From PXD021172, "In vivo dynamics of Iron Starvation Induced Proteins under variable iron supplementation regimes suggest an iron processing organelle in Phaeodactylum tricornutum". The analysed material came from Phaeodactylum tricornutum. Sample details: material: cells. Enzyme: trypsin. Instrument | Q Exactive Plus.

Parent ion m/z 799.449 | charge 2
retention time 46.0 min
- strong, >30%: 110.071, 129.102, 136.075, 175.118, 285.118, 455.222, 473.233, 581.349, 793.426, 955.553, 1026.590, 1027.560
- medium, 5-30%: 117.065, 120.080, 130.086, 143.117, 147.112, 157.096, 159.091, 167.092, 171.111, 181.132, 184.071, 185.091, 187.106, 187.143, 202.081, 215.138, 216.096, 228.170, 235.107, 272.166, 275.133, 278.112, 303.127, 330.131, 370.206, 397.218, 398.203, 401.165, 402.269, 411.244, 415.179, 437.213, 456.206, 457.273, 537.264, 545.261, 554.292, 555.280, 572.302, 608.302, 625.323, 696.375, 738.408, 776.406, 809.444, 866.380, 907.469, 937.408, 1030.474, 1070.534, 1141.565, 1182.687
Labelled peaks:
147.112,y(1) +K
402.269,y(4) +ALA
955.553,y(10)
1026.590,y(11) +A
1182.687,y(13) +GV
202.081,b(2) +[+57.0215]-SG
303.127,b(3) +T
473.233,b(5) +LG
572.302,b(6) +V
129.102,y(1)-H2O
130.086,y(1)-NH3
184.071,b(2)-H2O
285.118,b(3)-H2O
398.203,b(4)-H2O
455.222,b(5)-H2O
554.292,b(6)-H2O
625.323,b(7)-H2O
117.065,a(1)
275.133,a(3)
Call: [+57.0215]-SGTLGVAPGATNIALAK (0.40); else anything else (0.60)
Observed mass: 1596.883 Da